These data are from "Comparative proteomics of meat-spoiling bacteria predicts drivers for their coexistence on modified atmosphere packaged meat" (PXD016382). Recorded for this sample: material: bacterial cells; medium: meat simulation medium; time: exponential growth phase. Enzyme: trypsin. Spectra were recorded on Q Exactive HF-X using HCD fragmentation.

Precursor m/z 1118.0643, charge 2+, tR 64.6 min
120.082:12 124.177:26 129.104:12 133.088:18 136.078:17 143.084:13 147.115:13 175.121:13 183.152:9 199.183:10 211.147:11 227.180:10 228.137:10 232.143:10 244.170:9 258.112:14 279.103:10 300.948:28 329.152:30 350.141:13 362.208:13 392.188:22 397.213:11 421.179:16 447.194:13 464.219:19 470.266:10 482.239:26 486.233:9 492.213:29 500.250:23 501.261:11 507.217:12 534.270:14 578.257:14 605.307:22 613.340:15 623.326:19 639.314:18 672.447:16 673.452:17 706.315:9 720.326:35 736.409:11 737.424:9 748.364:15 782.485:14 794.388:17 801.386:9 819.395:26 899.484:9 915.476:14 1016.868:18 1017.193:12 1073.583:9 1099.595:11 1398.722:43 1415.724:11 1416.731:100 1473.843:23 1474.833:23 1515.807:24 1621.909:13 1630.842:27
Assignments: 147.115 [y1], 362.208 [y3], 623.326 [y6], 736.409 [y7], 899.484 [y8], 1416.731 [y12], 1515.807 [y13], 1630.842 [y14], 143.084 [b2], 329.152 [b4], 492.213 [b5], 720.326 [b7], 819.395 [b8], 129.104 [y1-H2O], 605.307 [y6-H2O], 1398.722 [y12-H2O], 801.386 [b8-H2O], 464.219 [a5], 228.137 [internal LGG], 258.112 [internal AAD], 350.141 [internal ADY], 392.188 [internal DYL], 421.179 [internal AADY], 507.217 [internal DYLD], 120.082 [imm F], 136.078 [imm Y]
Peptide candidates:
- AAADYLDVP(ox)LYQYLGGFNTK (likely, 65%)